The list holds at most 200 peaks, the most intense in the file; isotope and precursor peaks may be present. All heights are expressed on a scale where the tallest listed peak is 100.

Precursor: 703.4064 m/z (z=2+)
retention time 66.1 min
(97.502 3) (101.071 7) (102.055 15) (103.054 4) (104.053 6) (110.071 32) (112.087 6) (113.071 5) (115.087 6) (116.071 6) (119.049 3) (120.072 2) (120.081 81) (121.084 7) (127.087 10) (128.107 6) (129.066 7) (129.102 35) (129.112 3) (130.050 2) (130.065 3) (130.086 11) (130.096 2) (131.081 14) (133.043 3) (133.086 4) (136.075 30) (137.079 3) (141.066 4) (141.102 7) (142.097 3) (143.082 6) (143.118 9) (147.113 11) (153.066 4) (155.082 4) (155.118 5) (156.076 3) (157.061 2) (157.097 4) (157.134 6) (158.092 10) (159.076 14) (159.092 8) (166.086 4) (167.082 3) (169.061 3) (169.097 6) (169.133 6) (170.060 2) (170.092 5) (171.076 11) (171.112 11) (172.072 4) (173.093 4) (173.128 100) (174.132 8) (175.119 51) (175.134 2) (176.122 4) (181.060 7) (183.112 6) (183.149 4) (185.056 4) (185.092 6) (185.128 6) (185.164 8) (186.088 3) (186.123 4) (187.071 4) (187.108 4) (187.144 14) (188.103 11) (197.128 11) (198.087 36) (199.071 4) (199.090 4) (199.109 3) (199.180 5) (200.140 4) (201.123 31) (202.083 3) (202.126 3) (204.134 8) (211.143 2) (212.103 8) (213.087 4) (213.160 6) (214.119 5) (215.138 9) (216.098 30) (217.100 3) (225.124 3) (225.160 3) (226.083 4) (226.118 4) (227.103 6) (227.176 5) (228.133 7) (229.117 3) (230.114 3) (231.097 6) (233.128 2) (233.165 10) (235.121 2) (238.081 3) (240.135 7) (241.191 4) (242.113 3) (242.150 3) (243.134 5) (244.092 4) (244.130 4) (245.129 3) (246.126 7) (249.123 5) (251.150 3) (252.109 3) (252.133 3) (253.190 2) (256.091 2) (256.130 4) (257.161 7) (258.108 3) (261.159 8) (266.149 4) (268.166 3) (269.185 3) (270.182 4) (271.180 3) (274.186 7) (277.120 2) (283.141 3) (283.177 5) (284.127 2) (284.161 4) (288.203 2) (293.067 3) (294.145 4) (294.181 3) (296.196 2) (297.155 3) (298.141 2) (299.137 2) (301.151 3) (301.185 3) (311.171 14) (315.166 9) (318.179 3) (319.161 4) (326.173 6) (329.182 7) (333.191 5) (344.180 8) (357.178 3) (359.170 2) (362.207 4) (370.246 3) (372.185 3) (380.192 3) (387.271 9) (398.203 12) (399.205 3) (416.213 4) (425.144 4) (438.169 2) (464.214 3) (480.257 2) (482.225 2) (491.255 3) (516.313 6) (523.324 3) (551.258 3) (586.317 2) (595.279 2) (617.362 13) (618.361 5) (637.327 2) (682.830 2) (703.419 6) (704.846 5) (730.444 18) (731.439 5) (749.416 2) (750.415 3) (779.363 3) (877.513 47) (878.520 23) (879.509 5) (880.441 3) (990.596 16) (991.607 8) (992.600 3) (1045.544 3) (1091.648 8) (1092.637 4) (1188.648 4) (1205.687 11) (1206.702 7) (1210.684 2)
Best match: SINTLFLTELVR
Match probability: 0.99
Alternatives: none found
Formula: C64H108N16O19
Theoretical neutral mass: 1404.7977 Da
Matched intensity: 52%
Cleavages seen: 10 of 11
Observed mass: 1404.798 Da
Order not shown by the fragments: S1-I2
Labelled peaks: 102.055: immonium E, 112.087: immonium R-NH3, 120.081: immonium F, 121.084: immonium F M+1, 129.112: immonium R, 158.092: y1-NH3, 173.128: a2, 174.132: a2 M+1, 175.119: y1, 175.134: a2 M+2, 176.122: y1 M+1, 183.112: b2-H2O, 185.164: LV-CO internal, 187.144: TL-CO internal, 188.103: NT-CO internal, 197.128: TL-H2O internal, 198.087: NT-H2O internal, 199.090: NT-H2O internal M+1, 200.140: IN-CO internal, 201.123: b2, 202.126: b2 M+1, 213.087: TE-H2O internal, 213.160: LV internal, 215.138: TL internal, 216.098: NT internal, 217.100: NT internal M+1, 225.124: EL-H2O internal, 228.133: IN internal, 231.097: TE internal, 233.165: LF-CO internal, 243.134: EL internal, 257.161: y2-NH3, 261.159: LF internal, 274.186: y2, 297.155: b3-H2O, 298.141: b3-NH3, 311.171: INT-H2O internal, 315.166: b3, 326.173: LTE-H2O internal, 329.182: INT internal, 344.180: LTE internal, 362.207: TLF internal, 370.246: y3-NH3, 387.271: y3, 398.203: b4-H2O, 399.205: b4-H2O M+1, 416.213: b4, 516.313: y4, 617.362: y5, 618.361: y5 M+1, 730.444: y6, 877.513: y7, 878.520: y7 M+1, 990.596: y8, 991.607: y8 M+1, 1091.648: y9, 1205.687: y10

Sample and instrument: Proteins were digested with trypsin. Note that fragmentation was by HCD.